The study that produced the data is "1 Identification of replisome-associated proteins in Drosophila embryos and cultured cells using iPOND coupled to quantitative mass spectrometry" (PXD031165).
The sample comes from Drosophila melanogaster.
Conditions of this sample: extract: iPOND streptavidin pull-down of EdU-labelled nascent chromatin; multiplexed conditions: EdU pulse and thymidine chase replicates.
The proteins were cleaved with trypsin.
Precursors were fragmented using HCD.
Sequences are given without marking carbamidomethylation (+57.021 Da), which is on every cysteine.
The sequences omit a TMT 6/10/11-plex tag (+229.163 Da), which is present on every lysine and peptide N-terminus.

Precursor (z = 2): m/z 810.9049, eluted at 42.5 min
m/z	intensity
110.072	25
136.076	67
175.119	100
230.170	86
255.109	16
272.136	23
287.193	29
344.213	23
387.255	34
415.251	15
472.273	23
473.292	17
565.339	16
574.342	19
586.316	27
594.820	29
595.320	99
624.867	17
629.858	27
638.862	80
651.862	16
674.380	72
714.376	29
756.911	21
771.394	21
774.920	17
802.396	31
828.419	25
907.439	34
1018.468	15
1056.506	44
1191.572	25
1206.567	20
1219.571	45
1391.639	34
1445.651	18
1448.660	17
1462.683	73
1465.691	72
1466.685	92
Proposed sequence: GGAGNQGGGGGGYINR, high, 99%
Modifications: only the fixed ones
Elemental formula: C63[13C]4H106N23[15N]O23
Precursor error: -0.9 ppm
Bonds covered: 11 of 15
Protein match: Caprin homolog (Capr, Q9I7D3)
Precursor neutral mass: 1619.795 Da
Stretches of unproven order: I14-N15
Marked peaks: 136.076: immonium Y; 175.119: y1+; 230.170: tag ion; 272.136: y2-NH3+; 287.193: b1+; 344.213: b2+; 387.255: a3+; 415.251: b3+; 472.273: b4+; 586.316: b5+; 714.376: b6+; 771.394: b7+; 802.396: p-NH3++; 828.419: b8+; 907.439: y10+; 1018.468: y11-NH3+; 1056.506: b12+; 1191.572: a13+; 1206.567: y13+; 1219.571: b13+